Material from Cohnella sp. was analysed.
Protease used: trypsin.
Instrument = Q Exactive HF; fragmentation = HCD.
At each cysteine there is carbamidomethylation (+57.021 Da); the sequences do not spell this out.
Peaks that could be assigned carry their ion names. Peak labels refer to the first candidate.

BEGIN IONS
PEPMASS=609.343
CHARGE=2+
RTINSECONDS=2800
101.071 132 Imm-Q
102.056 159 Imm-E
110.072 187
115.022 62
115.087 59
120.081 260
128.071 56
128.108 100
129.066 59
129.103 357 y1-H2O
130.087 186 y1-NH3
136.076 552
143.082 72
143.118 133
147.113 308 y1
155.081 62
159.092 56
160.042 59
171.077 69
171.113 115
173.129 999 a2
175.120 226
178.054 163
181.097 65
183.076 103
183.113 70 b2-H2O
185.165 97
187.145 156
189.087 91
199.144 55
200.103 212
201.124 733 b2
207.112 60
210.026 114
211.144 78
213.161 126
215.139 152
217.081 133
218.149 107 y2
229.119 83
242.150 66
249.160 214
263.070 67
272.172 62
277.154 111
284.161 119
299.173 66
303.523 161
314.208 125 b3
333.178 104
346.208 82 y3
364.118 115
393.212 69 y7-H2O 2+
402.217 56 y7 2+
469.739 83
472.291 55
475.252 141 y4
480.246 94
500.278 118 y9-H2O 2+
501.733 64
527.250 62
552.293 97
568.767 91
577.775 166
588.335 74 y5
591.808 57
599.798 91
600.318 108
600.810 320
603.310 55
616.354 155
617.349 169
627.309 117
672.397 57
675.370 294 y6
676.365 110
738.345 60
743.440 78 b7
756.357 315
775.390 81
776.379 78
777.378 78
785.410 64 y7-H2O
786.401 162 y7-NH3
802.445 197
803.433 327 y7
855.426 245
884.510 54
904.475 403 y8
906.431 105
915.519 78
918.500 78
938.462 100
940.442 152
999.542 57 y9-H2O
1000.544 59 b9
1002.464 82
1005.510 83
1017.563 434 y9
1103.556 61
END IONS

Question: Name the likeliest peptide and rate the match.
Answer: SILTQSLEQAK
Probability: 0.99
Other contenders: none close
Probable second peptide in the scan: TDM(ox)VEFFGEK, 2+, precursor 609.77. Ions: b2 217.081, y3 333.178, b3 364.118, y4 480.246, y6 756.357, y7 855.426, y8 1002.464